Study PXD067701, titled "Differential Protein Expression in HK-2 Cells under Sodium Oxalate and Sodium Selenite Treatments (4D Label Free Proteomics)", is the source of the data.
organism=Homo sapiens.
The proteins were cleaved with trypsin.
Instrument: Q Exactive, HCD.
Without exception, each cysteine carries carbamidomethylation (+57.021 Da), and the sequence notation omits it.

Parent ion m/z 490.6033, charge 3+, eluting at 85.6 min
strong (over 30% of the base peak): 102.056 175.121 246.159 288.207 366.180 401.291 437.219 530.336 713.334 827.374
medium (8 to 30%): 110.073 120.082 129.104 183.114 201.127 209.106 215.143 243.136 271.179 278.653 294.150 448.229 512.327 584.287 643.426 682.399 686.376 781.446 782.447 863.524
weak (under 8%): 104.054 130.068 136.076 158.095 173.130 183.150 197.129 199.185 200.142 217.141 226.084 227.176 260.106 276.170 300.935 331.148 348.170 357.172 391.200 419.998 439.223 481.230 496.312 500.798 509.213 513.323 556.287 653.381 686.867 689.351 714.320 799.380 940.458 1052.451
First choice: DLHAFENLEIIR
Estimated confidence: 0.99
Modified residues: none
Molecular formula: C66H104N18O20
Error: +14.0 ppm
Bond coverage: 9 of 11
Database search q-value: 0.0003
Protein: Epidermal growth factor receptor (EGFR, P00533)
Protein positions: 416-427
Neutral mass: 1468.788 Da
Termini: one end was not made by the enzyme
Order taken from the database: D1-H3
Fragment assignments: {"y1": 175.121, "y2": 288.207, "y3": 401.291, "y4": 530.336, "y5": 643.426, "b3": 366.180, "b4": 437.219, "b5": 584.287, "b6": 713.334, "b6^2+": 357.172, "b7": 827.374, "b8": 940.458, "y1-NH3": 158.095, "y2-NH3": 271.179, "y4-H2O": 512.327, "b3-H2O": 348.170, "a2": 201.127, "a7": 799.380, "int II-CO": 199.185, "int HA": 209.106, "int LE-CO": 215.143, "int II": 227.176, "int LE": 243.136, "imm(E)": 102.056, "imm(H)": 110.073, "imm(F)": 120.082}